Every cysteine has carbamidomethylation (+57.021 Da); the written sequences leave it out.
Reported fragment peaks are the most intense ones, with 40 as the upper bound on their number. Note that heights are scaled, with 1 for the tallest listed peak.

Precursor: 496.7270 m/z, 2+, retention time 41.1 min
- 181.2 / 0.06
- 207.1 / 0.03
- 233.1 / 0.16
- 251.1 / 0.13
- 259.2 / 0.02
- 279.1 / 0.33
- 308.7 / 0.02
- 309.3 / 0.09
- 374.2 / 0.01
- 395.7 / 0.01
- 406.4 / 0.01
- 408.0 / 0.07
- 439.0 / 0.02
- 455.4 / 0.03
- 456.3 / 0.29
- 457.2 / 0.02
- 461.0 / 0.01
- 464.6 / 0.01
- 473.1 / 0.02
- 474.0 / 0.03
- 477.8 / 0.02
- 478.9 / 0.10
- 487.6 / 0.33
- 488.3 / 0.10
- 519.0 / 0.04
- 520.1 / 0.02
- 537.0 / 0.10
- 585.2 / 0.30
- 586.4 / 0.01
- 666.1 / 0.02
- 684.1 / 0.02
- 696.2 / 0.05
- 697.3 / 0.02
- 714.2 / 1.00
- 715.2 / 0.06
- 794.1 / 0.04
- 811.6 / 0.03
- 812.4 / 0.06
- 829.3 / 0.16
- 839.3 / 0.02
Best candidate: YDEEFQR(+6) 0.99
Formula: C37[13C]6H59N11O16 | Calculated monoisotopic mass: 991.4343 Da | Error: +5.2 ppm | Cleavages seen: 6 of 6 | From protein: Exportin-2 (Cse1l, Q9ERK4) | Residues: 282-288 | Precursor neutral mass: 991.439 Da | Residues the ladder does not order: none
Fragment assignments:
181.2 → y1 +R(+6)
309.3 → y2 +Q
456.3 → y3 +F
585.2 → y4 +E
714.2 → y5 +E
829.3 → y6 +D
279.1 → b2 +YD
408.0 → b3 +E
537.0 → b4 +E
684.1 → b5 +F
696.2 → y5-H2O
519.0 → b4-H2O
666.1 → b5-H2O
794.1 → b6-H2O
251.1 → a2
487.6 → precursor-H2O++
457.2 → y3 isotope
520.1 → b4-H2O isotope
586.4 → y4 isotope
715.2 → y5 isotope

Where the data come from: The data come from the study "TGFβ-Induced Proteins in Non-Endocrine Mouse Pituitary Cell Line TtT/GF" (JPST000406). Derived from Mus musculus. Proteins were proteolysed with trypsin. Tandem mass spectra were obtained on LTQ Orbitrap. Fragment masses are of low resolution, good to about 0.5 m/z.